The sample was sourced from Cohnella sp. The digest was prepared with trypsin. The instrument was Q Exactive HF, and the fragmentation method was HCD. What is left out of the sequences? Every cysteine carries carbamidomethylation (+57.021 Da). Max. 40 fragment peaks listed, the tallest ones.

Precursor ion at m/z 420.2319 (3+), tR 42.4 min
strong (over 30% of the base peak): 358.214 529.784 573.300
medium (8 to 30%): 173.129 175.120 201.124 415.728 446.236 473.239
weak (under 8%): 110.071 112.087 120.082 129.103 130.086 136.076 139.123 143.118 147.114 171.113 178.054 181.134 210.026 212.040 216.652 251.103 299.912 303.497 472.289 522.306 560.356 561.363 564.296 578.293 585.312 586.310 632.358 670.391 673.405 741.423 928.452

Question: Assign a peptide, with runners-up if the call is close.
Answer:
1) ISLDDIRPSSR - high

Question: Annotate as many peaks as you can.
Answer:
- y1, 175.120
- y4, 446.236
- y6++, 358.214
- y7++, 415.728
- y8++, 473.239
- y9++, 529.784
- y10++, 573.300
- b2, 201.124
- y5-NH3, 585.312
- y8-NH3, 928.452
- y10-H2O++, 564.296
- a2, 173.129
- R-NH3 immonium, 112.087